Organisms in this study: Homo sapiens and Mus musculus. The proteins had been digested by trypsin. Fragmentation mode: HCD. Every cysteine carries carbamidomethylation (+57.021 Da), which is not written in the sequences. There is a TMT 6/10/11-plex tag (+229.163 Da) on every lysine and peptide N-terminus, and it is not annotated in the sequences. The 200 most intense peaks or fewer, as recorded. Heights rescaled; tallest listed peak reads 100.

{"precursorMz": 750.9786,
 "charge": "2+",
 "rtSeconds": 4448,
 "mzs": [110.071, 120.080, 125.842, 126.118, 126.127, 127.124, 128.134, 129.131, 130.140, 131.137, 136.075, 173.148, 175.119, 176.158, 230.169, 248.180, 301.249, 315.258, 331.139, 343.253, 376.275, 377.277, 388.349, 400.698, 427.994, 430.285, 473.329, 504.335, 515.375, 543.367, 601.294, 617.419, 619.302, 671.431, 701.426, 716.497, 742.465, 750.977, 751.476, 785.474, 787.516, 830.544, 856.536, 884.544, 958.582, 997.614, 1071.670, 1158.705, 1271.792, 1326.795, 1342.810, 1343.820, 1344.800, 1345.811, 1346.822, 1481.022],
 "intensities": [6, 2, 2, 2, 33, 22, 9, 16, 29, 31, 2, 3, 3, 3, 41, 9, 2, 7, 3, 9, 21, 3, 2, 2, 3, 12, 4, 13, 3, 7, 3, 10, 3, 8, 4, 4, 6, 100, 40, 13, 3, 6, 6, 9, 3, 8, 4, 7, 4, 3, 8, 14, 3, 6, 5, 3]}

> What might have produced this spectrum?
LSLQNVIQK
Chance of being right: 0.99

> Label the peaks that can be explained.
126.118 reporter, 126.127 reporter, 127.124 reporter, 128.134 reporter, 129.131 reporter, 130.140 reporter, 131.137 reporter, 230.169 whole tag, 315.258 a1, 343.253 b1, 376.275 y1, 377.277 y1+i, 430.285 b2, 504.335 y2, 515.375 a3, 543.367 b3, 617.419 y3, 671.431 b4, 716.497 y4, 742.465 prec-NH3²⁺, 750.977 prec²⁺, 751.476 prec²⁺+i, 785.474 b5, 830.544 y5, 884.544 b6, 958.582 y6, 997.614 b7, 1071.670 y7, 1158.705 y8

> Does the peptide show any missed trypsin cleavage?
There are none.

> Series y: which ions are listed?
y1, y2, y3, y4, y5, y6, y7 and y8.

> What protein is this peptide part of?
Armadillo repeat-containing protein 1 (ARMC1, Q9NVT9, Homo sapiens), residues 84 to 92 (shared; other genes: 1).

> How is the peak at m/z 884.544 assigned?
The annotation at m/z 884.544 is b6, which stands for the first 6 residues (LSLQNV), charge 1+.